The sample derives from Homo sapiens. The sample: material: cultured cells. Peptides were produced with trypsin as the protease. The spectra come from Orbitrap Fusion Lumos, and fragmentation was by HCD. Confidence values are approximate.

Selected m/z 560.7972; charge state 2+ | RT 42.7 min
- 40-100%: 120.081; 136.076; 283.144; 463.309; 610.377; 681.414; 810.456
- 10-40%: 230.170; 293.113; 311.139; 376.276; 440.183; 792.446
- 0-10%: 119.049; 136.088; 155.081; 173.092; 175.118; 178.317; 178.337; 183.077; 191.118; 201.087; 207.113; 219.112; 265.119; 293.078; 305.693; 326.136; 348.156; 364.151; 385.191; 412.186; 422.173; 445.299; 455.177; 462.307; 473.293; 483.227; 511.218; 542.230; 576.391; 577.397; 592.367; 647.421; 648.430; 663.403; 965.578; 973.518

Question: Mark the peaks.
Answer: 120.081 [imm F] | 136.076 [imm Y] | 173.092 [int. EA-CO] | 183.077 [int. EA-H2O] | 191.118 [int. AF-CO] | 201.087 [int. EA] | 219.112 [int. AF] | 230.170 [cleaved tag] | 265.119 [int. YE-CO] | 283.144 [a2] | 293.113 [int. YE] | 311.139 [b2] | 348.156 [int. EAF] | 364.151 [int. YEA] | 376.276 [y1] | 412.186 [a3] | 422.173 [b3-H2O] | 440.183 [b3] | 445.299 [y2-H2O] | 463.309 [y2] | 483.227 [a4] | 511.218 [b4] | 592.367 [y3-H2O] | 610.377 [y3] | 663.403 [y4-H2O] | 681.414 [y4] | 792.446 [y5-H2O] | 810.456 [y5] | 973.518 [y6]

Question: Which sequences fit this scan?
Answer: FYEAFSK(+229.16)
Certainty: 99%
Runners-up: none close